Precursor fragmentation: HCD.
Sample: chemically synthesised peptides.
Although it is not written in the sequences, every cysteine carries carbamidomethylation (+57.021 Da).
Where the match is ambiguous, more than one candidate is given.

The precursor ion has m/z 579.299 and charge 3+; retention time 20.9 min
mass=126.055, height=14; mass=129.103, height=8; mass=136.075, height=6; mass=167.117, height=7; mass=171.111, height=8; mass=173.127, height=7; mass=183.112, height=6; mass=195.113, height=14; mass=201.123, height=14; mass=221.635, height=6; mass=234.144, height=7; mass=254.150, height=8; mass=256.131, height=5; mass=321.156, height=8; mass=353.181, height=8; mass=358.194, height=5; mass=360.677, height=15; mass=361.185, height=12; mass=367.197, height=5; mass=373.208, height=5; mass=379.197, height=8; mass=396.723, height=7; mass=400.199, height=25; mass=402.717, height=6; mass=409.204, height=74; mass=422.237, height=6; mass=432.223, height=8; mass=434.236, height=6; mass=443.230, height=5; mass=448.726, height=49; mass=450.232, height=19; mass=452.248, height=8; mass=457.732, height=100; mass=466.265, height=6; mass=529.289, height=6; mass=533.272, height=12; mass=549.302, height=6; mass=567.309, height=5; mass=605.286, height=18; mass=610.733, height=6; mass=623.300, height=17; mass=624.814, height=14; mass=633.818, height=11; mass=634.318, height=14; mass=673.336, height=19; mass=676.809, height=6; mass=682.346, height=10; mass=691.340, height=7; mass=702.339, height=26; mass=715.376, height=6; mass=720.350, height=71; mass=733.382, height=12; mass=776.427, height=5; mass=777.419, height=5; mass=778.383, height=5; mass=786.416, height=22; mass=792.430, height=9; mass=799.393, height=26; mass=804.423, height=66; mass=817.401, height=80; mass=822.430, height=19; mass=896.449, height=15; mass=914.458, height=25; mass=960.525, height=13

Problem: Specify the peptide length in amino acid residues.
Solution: 19 residues.

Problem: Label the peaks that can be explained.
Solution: 234.144 y2; 623.300 y7; 720.350 y8; 360.677 y8++; 817.401 y9; 409.204 y9++; 914.458 y10; 457.732 y10++; 633.818 y14++; 682.346 y15++; 201.123 b2; 373.208 b4; 567.309 b6; 822.430 b9; 129.103 y1-H2O; 605.286 y7-H2O; 702.339 y8-H2O; 799.393 y9-H2O; 400.199 y9-H2O++; 896.449 y10-H2O; 448.726 y10-H2O++; 624.814 y14-H2O++; 673.336 y15-H2O++; 183.112 b2-H2O; 254.150 b3-H2O; 452.248 b5-H2O; 549.302 b6-H2O; 733.382 b8-H2O; 804.423 b9-H2O; 173.127 a2; 167.117 internal PP-CO; 195.113 internal PP; 353.181 internal PPSA; 367.197 internal ATPP; 379.197 internal PPPS; 450.232 internal PPPSA; 634.318 y14++ M+1

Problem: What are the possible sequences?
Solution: LSATPPPSAPPPSGSGTSK - 99%